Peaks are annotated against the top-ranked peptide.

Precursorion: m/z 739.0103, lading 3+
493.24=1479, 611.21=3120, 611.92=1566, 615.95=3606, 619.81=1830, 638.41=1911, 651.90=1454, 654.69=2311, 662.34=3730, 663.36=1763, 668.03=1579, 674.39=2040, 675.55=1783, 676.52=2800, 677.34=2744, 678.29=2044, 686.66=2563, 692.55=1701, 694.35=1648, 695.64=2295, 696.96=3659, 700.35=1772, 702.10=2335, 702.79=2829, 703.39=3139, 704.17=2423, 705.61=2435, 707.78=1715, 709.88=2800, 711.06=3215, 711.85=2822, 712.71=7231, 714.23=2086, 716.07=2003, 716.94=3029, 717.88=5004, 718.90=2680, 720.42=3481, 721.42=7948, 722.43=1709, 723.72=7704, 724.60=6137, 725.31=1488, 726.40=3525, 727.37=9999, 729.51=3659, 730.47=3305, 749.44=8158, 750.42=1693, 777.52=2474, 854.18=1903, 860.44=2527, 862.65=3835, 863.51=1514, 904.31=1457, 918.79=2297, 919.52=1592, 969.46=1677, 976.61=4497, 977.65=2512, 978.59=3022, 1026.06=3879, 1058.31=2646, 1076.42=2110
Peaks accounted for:
662.34  y6
749.44  y7 +S
862.65  y8 +L
976.61  y9 +N
700.35  b6
1076.42  b9 +DC(cam)T
777.52  b13²⁺
978.59  b17²⁺
663.36  y6 isotope
750.42  y7 isotope
863.51  y8 isotope
977.65  y9 isotope
Proposed sequence: (cam)-TPQNSDDC(cam)TYNLSSTLTLK
Certainty: 0.30
Other candidates: other (confidence 0.70)
Precursor neutral mass: 2214.009 Da

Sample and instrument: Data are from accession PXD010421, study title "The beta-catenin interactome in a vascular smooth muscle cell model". Sample: Rattus norvegicus. Sample details: strain: A10 (ATCC CRL-1476); material: aortic vascular smooth muscle cells; medium: high glucose DMEM with 10% fetal bovine serum; treatment: rabbit serum control pull-down; extract: immunoprecipitate eluate. Peptides were produced with trypsin as the protease. Note that the data were acquired on LTQ Orbitrap Elite with CID fragmentation. The fragment scans are low resolution (about ±0.5 m/z).